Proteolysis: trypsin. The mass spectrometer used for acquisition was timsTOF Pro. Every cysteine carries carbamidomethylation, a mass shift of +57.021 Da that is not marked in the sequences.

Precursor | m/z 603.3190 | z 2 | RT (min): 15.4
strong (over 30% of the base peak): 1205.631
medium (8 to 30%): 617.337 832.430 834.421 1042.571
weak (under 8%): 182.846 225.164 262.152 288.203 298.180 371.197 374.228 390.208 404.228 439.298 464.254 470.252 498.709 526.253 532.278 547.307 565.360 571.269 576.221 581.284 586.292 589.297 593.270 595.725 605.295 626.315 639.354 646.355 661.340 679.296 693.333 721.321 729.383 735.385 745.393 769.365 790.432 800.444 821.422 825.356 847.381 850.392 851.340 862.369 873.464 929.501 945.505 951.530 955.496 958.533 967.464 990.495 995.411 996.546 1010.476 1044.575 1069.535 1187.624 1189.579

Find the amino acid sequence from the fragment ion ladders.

Neutral mass 1204.623 Da (precursor m/z 603.3190, 2+).

y-ion series, C-terminus onward, starting at 19.018 (water plus a proton):
y2 262.152: +243.134 = a gap, perhaps D + K, or R + S
y4 404.228: +142.076 = maybe A + A
y(n) 617.337: +213.109 = a gap, perhaps G + R, or N + V
y(n) 745.393: +128.056 = Q
y(n) 832.430: +87.037 = S
y(n) 945.505: +113.075 = L/I
y(n) 1042.571: +97.066 = P
From the last y ion to the whole peptide (MH+): 163.06 = Y

These singly charged ions give only part of the sequence: YPLSQ[gap 213.109][gap 142.076][gap 243.134]. L = Leu or Ile.

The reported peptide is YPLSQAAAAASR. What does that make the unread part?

213.109: AAA, 213.111 by calculation
142.076: AA, 142.074 by calculation
243.134: SR, 243.133 by calculation
Calculated mass 1204.620 Da; observed 1204.623 Da.

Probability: 0.99
Peaks accounted for: 262.152 = y2, 404.228 = y4, 464.254 = y10-H2O^2, 589.297 = b5, 617.337 = y7, 745.393 = y8, 832.430 = y9, 945.505 = y10, 1042.571 = y11, 1205.631 = parent